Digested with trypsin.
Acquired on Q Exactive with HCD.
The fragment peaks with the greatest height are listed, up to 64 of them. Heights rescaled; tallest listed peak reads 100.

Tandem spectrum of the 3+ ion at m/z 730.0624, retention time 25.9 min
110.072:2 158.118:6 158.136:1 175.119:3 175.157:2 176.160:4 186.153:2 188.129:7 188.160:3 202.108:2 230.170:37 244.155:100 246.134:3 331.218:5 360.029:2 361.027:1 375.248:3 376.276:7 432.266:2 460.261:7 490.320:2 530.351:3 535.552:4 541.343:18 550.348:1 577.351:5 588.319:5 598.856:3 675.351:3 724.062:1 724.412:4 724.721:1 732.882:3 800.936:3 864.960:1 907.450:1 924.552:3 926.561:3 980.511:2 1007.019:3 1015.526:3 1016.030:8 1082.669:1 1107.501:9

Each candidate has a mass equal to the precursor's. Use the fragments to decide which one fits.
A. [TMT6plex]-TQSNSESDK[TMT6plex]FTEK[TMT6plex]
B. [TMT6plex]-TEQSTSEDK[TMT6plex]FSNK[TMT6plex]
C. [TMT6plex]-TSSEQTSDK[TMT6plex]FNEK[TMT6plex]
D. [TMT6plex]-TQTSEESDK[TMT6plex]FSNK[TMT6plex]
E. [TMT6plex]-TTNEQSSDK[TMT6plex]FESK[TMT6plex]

Choice B, [TMT6plex]-TEQSTSEDK[TMT6plex]FSNK[TMT6plex]. The counts of b and y ions that match are 2 for A, 14 for B, 2 for C, 9 for D and 4 for E.

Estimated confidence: near certain, 99%
Marked peaks: 376.28: y1, 490.32: y2, 577.35: y3, 724.41: y4, 541.34: y5++, 598.86: y6++, 800.94: y10++, 864.96: y11++, 331.22: b1, 460.26: b2, 588.32: b3, 675.35: b4, 1107.50: b8, 732.88: b9++, 432.27: a2, 724.06: parent-H2O+++, 230.17: cleaved tag